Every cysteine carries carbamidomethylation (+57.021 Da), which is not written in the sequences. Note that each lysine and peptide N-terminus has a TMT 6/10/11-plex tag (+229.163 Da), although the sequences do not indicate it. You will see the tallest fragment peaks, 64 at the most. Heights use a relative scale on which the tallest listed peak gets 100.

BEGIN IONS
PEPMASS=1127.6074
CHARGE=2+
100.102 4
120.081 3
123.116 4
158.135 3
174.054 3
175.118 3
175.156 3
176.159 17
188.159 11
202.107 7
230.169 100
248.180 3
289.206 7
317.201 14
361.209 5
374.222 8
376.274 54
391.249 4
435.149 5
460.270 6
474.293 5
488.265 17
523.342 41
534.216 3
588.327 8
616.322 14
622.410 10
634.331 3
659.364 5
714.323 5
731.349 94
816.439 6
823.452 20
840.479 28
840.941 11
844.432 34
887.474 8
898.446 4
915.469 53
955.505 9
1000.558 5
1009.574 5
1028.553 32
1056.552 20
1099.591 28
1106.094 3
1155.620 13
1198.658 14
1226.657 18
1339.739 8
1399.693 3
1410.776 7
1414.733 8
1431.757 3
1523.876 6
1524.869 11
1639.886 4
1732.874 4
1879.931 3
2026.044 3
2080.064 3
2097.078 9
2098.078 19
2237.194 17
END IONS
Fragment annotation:
y1 +K	376.274
y2 +F	523.342
y3 +V	622.410
y4 +W[Dioxidation]	840.479
y5 +D	955.505
y6 +T	1056.552
y7 +V	1155.620
y8 +A	1226.657
y9 +L	1339.739
y10 +A	1410.776
b1 +S	317.201
b2 +G	374.222
b3 +N	488.265
b4 +Q	616.322
b5 +D	731.349
b6 +L	844.432
b7 +A	915.469
b8 +L	1028.553
b9 +A	1099.591
b10 +V	1198.658
b12 +TD	1414.733
y4-NH3	823.452
b5-NH3	714.323
b7-NH3	898.446
a1	289.206
a3	460.270
a4	588.327
a6	816.439
a7	887.474
a8	1000.558
TDW[Dioxidation] internal	435.149
VTDW[Dioxidation] internal	534.216
immonium F	120.081
cleaved tag	230.169
Proposed sequence: SGNQDLALAVTDW[Dioxidation]VFK
Est. probability: 90%
Mods: dioxidation on W13; Calculated monoisotopic mass: 2253.2047 Da; Share of listed intensity explained: 80%; Backbone bonds with an ion: 15 of 15; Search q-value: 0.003; From protein: Dolichyl-diphosphooligosaccharide--protein glycosyltransferase 48 kDa subunit (NEMVEDRAFT_v1g186036, A7S5W3); Neutral mass: 2253.200 Da; Order not fixed by the main ion series: none

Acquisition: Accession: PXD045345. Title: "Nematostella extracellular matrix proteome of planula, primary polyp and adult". This sample is of Nematostella vectensis origin. The study defines the extracellular matrix proteome (matrisome) of the sea anemone Nematostella vectensis and how it changes across life stages. Decellularized mesoglea from planula larvae (3 dpf), primary polyps (10 dpf) and adults was analysed in biological triplicates by TMT9plex quantitative proteomics with high pH fractionation. Sample details: material: decellularized mesoglea (extracellular matrix). enzyme=trypsin. Recorded on Q Exactive.